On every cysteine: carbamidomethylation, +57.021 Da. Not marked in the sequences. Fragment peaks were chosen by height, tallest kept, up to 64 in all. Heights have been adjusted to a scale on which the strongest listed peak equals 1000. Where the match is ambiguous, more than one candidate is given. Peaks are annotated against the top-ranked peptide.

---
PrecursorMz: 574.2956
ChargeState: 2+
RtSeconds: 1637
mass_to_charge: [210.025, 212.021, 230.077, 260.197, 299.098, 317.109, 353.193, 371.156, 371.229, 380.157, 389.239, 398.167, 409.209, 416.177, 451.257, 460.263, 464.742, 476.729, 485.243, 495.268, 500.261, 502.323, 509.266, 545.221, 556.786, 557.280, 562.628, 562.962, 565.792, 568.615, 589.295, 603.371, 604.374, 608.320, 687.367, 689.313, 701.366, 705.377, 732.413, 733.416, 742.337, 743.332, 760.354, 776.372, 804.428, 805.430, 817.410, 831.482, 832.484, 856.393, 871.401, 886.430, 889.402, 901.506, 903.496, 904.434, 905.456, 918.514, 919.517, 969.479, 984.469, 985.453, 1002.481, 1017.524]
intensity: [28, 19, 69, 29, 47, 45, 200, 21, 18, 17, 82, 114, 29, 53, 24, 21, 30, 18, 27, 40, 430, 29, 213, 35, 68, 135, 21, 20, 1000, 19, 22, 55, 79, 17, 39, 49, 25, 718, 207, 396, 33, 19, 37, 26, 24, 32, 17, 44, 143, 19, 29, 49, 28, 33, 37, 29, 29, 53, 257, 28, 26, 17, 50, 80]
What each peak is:
260.20 → y2 +LK
389.24 → y3 +E
502.32 → y4 +I
603.37 → y5 +T
732.41 → y6 +E
831.48 → y7 +V
918.51 → y8 +S
230.08 → b2 +DN
317.11 → b3 +S
416.18 → b4 +V
545.22 → b5 +E
371.23 → y3-H2O
299.10 → b3-H2O
398.17 → b4-H2O
Interpretation: DNSVETIELK (0.99)
Bonds covered: 7 of 9
Residues whose order the peaks leave open: D1-N2, L9-K10

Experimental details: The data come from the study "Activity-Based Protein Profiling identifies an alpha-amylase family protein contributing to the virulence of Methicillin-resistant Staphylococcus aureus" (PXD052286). Sample organism: Staphylococcus aureus. Experimental condition: strain: USA300 JE2; material: cells; medium: tryptic soy agar with 100 mM MgCl2; time: 24 h growth; extract: streptavidin enrichment of probe-labelled proteins. Protease used: trypsin. Precursors were fragmented using CID; instrument: LTQ Orbitrap.